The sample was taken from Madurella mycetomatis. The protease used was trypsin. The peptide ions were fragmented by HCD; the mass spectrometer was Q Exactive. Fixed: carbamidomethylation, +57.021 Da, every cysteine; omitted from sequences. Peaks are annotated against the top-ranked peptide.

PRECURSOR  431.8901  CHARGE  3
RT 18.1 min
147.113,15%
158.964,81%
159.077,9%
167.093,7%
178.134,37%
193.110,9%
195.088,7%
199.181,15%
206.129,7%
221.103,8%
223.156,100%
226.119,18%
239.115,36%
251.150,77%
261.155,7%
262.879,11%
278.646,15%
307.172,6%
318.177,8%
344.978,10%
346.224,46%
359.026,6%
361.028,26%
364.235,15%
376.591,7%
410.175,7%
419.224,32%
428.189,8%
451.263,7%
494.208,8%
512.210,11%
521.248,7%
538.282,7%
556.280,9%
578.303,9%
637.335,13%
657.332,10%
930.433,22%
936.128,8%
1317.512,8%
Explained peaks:
147.11 → y1 +K
261.16 → y2 +N
318.18 → y3 +G
419.22 → y4 +T
556.28 → y5 +H
278.65 → y5++
657.33 → y6 +T
930.43 → y9 +SAD
251.15 → b2 +HL
364.24 → b3 +I
451.26 → b4 +S
637.34 → b6 +AD
346.22 → b3-H2O
223.16 → a2
159.08 → int SA
221.10 → int TH-H2O
239.12 → int TH
410.18 → int HTGN
Putative IDs:
  HLISADTHTGNK - confident, 99%
Chemical formula: C54H88N18O19; Calculated monoisotopic mass: 1292.6473 Da; Precursor mass error: +0.9 ppm; Bond coverage: 9 of 11; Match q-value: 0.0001; Organism: Madurella mycetomatis